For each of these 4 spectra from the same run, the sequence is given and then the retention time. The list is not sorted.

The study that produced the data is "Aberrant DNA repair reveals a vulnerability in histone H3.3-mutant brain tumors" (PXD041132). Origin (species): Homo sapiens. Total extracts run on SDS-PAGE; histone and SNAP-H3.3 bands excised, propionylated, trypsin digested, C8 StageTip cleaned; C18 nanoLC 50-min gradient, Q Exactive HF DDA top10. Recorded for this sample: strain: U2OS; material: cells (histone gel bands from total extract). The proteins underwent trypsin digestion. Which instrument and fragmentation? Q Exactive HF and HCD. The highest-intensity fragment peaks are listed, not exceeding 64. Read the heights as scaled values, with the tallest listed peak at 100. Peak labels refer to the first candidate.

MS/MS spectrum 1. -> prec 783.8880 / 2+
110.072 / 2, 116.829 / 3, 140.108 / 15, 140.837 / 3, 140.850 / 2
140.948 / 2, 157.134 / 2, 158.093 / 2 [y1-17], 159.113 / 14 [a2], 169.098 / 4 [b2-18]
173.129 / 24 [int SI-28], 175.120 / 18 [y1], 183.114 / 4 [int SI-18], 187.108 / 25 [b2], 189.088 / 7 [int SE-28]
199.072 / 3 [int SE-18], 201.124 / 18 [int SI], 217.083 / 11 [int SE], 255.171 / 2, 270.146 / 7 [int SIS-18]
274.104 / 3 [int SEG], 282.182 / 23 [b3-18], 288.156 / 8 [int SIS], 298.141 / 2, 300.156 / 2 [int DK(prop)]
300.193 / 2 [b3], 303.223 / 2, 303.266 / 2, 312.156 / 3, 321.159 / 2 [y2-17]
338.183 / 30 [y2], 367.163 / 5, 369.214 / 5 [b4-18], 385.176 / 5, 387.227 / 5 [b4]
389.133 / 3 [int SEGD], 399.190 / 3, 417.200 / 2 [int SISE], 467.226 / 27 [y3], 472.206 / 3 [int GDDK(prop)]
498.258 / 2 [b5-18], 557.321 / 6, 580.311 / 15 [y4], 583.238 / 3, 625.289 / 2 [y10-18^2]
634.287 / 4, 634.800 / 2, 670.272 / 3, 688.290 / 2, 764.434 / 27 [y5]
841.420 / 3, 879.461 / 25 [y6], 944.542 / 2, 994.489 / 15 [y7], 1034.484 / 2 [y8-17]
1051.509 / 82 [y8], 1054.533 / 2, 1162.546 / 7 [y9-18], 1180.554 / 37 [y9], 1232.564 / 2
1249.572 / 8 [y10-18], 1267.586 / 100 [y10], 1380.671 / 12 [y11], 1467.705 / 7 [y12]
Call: VSISEGDDK(prop)IEYR
Reliability: probable
Recorded at 48.8 min

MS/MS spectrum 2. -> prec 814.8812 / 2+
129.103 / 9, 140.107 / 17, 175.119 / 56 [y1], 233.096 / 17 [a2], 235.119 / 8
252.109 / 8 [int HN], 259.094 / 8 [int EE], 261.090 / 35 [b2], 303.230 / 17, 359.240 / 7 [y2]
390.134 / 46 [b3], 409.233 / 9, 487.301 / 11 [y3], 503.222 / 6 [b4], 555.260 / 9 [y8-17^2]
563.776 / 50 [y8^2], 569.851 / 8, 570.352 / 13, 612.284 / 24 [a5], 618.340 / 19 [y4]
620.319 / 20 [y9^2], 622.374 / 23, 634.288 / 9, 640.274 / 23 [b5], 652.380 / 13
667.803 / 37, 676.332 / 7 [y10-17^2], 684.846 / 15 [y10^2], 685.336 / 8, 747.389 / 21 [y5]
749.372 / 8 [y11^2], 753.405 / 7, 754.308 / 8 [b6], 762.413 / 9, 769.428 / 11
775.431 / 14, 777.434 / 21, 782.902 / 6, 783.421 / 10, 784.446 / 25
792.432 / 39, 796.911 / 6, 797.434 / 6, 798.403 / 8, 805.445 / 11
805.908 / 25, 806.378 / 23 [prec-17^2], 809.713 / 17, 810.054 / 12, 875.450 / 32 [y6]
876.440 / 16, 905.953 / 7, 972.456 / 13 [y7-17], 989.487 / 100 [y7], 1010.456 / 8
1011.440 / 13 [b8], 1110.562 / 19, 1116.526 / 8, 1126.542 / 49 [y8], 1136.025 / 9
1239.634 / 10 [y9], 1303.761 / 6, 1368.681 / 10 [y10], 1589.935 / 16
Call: MEELHNQEMQK(prop)R
Reliability: probable
Recorded at 38.1 min

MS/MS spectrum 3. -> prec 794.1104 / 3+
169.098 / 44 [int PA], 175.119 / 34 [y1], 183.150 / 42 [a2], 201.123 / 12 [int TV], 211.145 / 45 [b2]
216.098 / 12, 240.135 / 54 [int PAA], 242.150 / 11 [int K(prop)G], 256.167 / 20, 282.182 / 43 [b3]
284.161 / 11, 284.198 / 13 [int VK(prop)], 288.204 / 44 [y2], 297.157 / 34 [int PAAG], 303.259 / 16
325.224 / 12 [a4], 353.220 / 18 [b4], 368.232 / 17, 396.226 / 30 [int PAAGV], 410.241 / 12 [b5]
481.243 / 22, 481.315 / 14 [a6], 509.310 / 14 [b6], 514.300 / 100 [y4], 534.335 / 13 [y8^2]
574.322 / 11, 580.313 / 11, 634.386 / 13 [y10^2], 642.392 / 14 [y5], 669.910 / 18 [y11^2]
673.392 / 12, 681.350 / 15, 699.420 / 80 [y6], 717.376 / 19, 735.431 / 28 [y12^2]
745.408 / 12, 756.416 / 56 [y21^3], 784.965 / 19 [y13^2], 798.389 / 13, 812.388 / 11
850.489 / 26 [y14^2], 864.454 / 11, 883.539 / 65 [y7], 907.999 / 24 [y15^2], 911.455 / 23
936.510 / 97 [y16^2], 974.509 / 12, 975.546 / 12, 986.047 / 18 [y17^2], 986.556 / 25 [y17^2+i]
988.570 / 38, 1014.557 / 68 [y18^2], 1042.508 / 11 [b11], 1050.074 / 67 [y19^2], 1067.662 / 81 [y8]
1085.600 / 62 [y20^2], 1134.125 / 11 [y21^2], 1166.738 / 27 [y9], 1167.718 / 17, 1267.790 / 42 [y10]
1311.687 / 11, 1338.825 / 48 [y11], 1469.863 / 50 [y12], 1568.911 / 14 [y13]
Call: LPAAGVGDMVMATVK(prop)K(prop)GKPELR
Reliability: probable
Recorded at 62.3 min

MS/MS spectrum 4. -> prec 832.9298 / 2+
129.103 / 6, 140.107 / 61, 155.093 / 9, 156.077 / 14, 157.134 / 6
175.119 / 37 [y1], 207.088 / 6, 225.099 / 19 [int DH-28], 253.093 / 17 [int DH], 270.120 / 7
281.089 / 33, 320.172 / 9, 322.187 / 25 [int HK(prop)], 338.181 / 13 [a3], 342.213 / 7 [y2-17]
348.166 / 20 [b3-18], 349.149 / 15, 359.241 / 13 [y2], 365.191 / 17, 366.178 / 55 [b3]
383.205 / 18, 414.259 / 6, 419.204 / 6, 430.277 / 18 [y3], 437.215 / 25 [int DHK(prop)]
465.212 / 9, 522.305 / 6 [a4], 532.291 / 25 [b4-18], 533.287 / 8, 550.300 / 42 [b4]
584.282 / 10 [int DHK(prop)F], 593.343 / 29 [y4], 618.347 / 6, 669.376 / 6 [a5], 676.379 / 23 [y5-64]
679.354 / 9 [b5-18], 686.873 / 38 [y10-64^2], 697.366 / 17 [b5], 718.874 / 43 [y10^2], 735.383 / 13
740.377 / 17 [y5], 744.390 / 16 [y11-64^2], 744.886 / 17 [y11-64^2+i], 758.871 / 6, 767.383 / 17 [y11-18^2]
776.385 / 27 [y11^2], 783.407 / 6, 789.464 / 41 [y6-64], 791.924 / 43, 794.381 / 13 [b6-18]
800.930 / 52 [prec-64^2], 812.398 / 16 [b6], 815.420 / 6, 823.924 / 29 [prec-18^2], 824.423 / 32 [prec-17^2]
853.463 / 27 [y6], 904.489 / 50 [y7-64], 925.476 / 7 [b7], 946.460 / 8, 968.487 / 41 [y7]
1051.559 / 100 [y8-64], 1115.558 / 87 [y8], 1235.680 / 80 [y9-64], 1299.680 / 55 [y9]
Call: LDHK(prop)FDLM(ox)YAK(prop)R
Reliability: probable
Recorded at 53.7 min